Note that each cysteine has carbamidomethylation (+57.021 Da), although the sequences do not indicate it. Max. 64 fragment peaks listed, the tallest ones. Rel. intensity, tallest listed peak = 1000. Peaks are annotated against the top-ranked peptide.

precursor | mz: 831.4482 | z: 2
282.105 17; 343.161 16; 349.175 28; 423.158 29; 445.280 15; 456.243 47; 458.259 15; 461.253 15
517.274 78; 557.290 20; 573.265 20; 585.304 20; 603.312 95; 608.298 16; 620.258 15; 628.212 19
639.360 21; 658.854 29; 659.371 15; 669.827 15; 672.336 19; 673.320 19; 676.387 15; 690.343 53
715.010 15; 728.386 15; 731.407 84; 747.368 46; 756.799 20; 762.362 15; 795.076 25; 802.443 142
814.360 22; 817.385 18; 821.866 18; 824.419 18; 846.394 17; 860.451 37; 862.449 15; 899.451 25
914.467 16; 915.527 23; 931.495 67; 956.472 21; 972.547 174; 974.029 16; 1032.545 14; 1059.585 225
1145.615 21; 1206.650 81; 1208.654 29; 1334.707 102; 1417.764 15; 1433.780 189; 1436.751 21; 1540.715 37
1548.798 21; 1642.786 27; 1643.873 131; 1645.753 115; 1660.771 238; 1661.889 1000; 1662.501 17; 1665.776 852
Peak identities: y5 517.27, y6 731.41, y7 802.44, y8 915.53, y8(2+) 458.26, y9 972.55, y10 1059.59, y11 1206.65, y12 1334.71, y13 1433.78, y14 1548.80, b4 456.24, b5 603.31, b6 690.34, b7 747.37, b8 860.45, b9 931.50, b10 1145.62, y12-H2O(2+) 658.85, b5-H2O 585.30, b6-H2O 672.34, b6-NH3 673.32, b9-NH3 914.47, prec 1661.89, internal DVQ 343.16
Top candidate: LDVQFSGLAK(hib)GDAVR (confidence 90%)
Mods: hydroxyisobutyrylation on K10
Chemical formula: C73H120N20O24
Theoretical neutral mass: 1660.8784 Da
Precursor error: +2.1 ppm
Bond coverage: 10 of 14
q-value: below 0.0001
From protein: Filamin-A (Flna, Q8BTM8)
Position in protein: 907-921
Species: Mus musculus
Observed mass: 1660.882 Da

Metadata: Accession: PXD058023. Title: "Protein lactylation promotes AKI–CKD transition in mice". Material from Mus musculus was analysed. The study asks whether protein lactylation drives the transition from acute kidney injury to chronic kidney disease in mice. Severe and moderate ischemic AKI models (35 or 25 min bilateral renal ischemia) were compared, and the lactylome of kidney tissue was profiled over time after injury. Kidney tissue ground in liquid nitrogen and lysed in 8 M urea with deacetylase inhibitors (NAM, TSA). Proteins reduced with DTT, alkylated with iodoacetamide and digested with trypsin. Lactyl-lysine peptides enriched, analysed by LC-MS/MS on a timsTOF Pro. Conditions of this sample: material: kidney. The digest was prepared with trypsin. MS used: timsTOF Pro. Note that fragments of known charge are reported as if singly charged.